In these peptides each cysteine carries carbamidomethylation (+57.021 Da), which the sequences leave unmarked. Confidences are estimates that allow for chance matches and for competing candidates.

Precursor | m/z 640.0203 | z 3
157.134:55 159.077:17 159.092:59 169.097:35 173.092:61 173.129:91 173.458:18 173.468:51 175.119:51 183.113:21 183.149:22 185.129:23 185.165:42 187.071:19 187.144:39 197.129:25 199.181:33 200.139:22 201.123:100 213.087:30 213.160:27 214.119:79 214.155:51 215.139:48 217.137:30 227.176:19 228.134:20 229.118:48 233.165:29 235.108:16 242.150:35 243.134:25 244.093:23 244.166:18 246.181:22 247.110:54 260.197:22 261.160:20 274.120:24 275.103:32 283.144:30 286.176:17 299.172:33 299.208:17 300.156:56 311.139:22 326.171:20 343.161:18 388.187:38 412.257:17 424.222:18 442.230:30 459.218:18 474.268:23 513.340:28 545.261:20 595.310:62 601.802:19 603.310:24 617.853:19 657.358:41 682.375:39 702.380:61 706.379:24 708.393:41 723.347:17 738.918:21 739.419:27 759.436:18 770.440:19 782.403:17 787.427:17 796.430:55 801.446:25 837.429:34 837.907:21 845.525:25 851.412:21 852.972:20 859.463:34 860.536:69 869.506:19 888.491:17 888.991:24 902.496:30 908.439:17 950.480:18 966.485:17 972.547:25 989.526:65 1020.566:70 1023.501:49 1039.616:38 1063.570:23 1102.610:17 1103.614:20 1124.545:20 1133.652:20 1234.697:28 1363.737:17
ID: AAALDIETICPLHGPVLK
ID confidence: 0.99
PTMs: only the fixed ones; Molecular formula: C86H144N22O25S; Error: -0.2 ppm; Intensity explained: 20%; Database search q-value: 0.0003; Residues the ladder does not order: P11-H13, G14-V16, L17-K18
Peaks accounted for:
214.119 → b3
1020.566 → y9
860.536 → y8
796.430 → y14++
682.375 → y12++
442.230 → b5
513.340 → y5
1234.697 → y11
739.419 → y13++ isotope
888.991 → y16++ isotope
260.197 → y2
738.918 → y13++
1133.652 → y10
852.972 → y15++
617.853 → y11++
424.222 → b5-H2O
787.427 → y14-H2O++
1363.737 → y12
888.491 → y16++

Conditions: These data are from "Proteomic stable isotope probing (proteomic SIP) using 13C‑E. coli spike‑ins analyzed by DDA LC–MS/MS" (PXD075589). Sample conditions: organism: mouse gut microbiome with Escherichia coli spike-in; material: feces peptides spiked with E. coli peptides; treatment: 13C-labeled E. coli peptide spike-in; dose: 2 atom% 13C. Protease for the digest: trypsin. MS2 spectra: HCD, acquired on Orbitrap Fusion.